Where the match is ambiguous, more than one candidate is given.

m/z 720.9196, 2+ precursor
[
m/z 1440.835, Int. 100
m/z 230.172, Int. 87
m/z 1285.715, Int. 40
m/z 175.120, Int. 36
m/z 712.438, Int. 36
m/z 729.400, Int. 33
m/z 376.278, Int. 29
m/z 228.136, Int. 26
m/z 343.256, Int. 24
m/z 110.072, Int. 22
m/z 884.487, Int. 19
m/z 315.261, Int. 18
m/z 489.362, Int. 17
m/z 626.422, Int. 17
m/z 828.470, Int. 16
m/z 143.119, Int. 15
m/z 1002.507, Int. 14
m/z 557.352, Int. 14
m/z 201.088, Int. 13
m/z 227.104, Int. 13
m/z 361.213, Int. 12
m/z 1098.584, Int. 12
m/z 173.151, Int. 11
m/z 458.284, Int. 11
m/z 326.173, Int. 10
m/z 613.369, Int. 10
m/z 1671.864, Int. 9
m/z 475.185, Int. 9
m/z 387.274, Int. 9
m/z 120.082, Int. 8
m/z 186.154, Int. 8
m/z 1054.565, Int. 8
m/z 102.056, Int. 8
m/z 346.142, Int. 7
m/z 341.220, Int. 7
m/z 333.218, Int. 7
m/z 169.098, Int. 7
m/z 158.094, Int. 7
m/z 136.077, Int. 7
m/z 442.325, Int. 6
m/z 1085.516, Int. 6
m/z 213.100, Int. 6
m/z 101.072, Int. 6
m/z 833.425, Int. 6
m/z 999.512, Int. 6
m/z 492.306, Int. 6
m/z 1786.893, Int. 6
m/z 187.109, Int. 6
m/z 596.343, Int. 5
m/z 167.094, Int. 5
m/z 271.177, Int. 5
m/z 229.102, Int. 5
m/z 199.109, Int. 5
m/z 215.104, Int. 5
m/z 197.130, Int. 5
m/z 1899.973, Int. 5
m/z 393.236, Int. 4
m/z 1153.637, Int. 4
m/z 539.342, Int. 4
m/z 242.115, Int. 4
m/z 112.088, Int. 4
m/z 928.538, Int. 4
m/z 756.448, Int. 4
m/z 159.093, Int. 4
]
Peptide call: (tmt)-IVN(deam)GDVPEVLR
How sure: 99%
Modified residues: a TMT 6/10/11-plex tag on the N-terminus and deamidation on N3
Chemical formula: C61[13C]4H110N15[15N]O20
Theoretical neutral mass: 1439.8187 Da
Mass error: +4.1 ppm
Matched intensity: 55%
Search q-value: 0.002
Source protein: ATP-dependent Clp protease ATP-binding subunit (clpC2, Q0K1F3)
Taxon: Cupriavidus necator
Precursor neutral mass: 1439.825 Da
Residues the ladder does not order: G4-D5, P7-E8
Peaks accounted for:
parent 1440.835
cleaved tag 230.172
y_1 175.120
y_6 712.438
b_5 729.400
b_1 343.256
y_8 884.487
a_1 315.261
b_6 828.470
b_3 557.352
y_10 1098.584
int(VPE) 326.173
y_5 613.369
y_3 387.274
b_8 1054.565
immonium E 102.056
y_1-NH3 158.094
b_2 442.325
y_9 999.512
y_5-NH3 596.343
y_2-NH3 271.177
b_9 1153.637
b_3-H2O 539.342
immonium R-NH3 112.088

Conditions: This sample is of Cupriavidus necator H16 origin. Sample conditions: strain: H16; material: cells. The peptides come from proteins digested with trypsin. The instrument was Q Exactive. Note that fragments of known charge are reported as if singly charged.